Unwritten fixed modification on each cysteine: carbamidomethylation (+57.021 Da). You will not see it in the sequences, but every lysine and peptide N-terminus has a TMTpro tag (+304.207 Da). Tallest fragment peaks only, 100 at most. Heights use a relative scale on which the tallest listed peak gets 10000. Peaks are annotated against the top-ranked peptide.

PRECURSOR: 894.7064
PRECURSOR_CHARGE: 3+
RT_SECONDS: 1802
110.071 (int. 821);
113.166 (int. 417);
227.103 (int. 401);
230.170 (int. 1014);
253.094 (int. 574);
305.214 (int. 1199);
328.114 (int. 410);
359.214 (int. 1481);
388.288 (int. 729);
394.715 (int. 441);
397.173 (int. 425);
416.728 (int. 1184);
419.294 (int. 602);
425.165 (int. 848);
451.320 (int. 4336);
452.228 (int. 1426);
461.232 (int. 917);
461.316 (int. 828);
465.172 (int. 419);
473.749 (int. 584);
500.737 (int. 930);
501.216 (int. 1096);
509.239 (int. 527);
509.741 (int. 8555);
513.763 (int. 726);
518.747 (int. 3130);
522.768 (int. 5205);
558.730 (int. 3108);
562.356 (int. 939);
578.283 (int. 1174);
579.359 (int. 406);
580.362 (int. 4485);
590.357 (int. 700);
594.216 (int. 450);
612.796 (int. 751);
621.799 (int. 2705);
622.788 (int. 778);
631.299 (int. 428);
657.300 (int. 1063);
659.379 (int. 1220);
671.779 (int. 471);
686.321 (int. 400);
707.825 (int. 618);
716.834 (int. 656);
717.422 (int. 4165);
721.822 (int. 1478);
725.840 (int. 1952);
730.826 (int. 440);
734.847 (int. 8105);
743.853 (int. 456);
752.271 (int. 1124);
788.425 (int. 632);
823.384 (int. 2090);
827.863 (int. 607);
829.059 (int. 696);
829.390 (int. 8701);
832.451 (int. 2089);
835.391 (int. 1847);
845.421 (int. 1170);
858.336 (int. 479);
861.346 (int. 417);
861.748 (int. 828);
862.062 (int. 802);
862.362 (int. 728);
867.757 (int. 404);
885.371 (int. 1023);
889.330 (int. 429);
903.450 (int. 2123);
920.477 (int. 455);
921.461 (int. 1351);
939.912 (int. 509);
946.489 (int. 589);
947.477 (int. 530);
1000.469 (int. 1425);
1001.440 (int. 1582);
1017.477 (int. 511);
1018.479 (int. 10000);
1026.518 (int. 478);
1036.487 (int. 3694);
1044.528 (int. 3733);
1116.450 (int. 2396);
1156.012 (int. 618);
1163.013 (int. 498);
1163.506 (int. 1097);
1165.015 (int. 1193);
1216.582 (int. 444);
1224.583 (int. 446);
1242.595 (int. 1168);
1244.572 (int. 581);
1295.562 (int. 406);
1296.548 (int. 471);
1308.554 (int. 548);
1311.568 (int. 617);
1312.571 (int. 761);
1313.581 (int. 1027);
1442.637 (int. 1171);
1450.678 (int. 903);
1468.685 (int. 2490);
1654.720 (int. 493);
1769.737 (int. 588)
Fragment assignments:
y1 +K	451.320
y2 +E	580.362
y3 +H	717.422
y3^2+	359.214
y4 +D	832.451
y4^2+	416.728
y5 +D	947.477
y6 +P	1044.528
y6^2+	522.768
b1 +R	461.316
b2 +E	590.357
b5^2+ +S[Phospho]ED	501.216
b6 +D	1116.450
b6^2+	558.730
b8^2+ +PE	671.779
y2-H2O	562.356
y6-H2O	1026.518
y6-H2O^2+	513.763
y7-H2O^2+	578.283
y8-H3PO4	1242.595
y8-H3PO4^2+	621.799
y9-H3PO4^2+	686.321
y10-H3PO4	1468.685
y10-H3PO4^2+	734.847
b3-H3PO4	659.379
b4-H3PO4	788.425
b4-H3PO4^2+	394.715
b5-H3PO4	903.450
b5-H3PO4^2+	452.228
b6-H3PO4	1018.479
b6-H3PO4^2+	509.741
b8-H3PO4	1244.572
b8-H3PO4^2+	622.788
int PE	227.103
int DH	253.094
int DDP	328.114
int PDDH	465.172
int PDDHE	594.216
H immonium	110.071
whole tag	305.214
Match: RES[Phospho]EDDPES[Phospho]EPDDHEK
Posterior probability: 0.99
Alternative assignments: nothing close
PTMs: phosphorylation on S3 and phosphorylation on S9
Elemental formula: C91[13C]14H164N24[15N]4O49P2
Calculated mass: 2681.1028 Da
Precursor mass error: -2.0 ppm
Bond coverage: 11 of 15
Protein's organism: Homo sapiens
Residues the ladder does not order: S3-D5, P7-E8, S9-E10

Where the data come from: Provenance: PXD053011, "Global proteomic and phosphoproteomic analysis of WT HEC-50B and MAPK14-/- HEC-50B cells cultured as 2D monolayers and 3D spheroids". Sample from Homo sapiens. Sample details: strain: HEC-50B; material: cells; time: 12 days culture; extract: phosphopeptides (Fe-NTA enrichment); mixed conditions: wild type and MAPK14 knockout, 2D monolayer and 3D spheroid; fraction: 1. Enzyme used for proteolysis: trypsin. The instrument was Orbitrap Exploris 480, and the fragmentation method was HCD.